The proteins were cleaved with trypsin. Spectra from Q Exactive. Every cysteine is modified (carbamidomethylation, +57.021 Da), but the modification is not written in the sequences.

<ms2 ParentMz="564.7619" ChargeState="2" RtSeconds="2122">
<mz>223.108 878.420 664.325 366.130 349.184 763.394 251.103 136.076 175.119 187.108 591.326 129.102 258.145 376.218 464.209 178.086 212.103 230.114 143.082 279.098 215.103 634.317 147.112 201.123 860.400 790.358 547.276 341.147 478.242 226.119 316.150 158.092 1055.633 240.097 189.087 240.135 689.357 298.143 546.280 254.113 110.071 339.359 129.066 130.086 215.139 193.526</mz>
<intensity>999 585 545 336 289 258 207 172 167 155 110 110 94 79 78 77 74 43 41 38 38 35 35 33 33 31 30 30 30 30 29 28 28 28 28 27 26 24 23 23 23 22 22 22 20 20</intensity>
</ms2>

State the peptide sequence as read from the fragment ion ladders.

The uncharged mass of the precursor at m/z 564.7619 (2+) is 1127.509 Da.

In the y series, reading runs from the C-terminus and begins at water plus a proton (19.018):
y1 175.119: +156.101 = R
y3 349.184: +174.065 = a mass that would fit S + S
y4 464.209: +115.025 = D
y6 664.325: +200.116 = possibly L/I + S, or T + V
y7 763.394: +99.069 = V
y8 878.420: +115.026 = D
Subtracting the last y ion from MH+: 250.10 = possibly S + Y

b ladder (N-terminus first), start = proton (1.007):
b2 251.103: +250.096 = possibly S + Y
b3 366.130: +115.027 = D

The steps fix (250.096 Da)DV(200.116 Da)D(174.065 Da)R, where a mass stands for residues that they leave open.

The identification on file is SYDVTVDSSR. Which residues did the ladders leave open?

250.096: SY, 250.095 by calculation
200.116: TV, 200.116 by calculation
174.065: SS, 174.064 by calculation
The whole peptide comes to 1127.509 Da, against 1127.509 measured.

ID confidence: high
Marked peaks: 136.076 [imm Y], 158.092 [y1-NH3], 175.119 [y1], 187.108 [internal DV-CO], 201.123 [internal VT], 215.103 [internal DV], 223.108 [a2], 251.103 [b2], 279.098 [internal YD], 316.150 [internal DVT], 349.184 [y3], 366.130 [b3], 464.209 [y4], 664.325 [y6], 763.394 [y7], 878.420 [y8]